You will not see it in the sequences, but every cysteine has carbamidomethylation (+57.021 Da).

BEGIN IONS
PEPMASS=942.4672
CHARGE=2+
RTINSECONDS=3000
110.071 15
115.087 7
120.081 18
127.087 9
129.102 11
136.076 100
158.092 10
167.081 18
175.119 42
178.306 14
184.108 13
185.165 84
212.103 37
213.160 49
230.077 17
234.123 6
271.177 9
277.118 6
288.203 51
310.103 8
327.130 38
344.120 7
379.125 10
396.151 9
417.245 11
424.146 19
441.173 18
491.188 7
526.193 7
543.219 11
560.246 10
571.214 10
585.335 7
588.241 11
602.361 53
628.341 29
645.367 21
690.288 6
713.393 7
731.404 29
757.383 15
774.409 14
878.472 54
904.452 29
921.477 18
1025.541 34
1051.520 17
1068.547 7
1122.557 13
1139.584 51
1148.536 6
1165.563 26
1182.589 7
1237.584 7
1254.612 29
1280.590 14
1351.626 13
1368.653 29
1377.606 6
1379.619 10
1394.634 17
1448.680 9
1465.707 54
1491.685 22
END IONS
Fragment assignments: nothing assigned
Peptide candidates: not identified

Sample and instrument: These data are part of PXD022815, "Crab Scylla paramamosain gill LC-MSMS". The biological source of the sample is Scylla paramamosain. The enzyme used for digestion was trypsin. These are HCD spectra acquired on Orbitrap Fusion Lumos.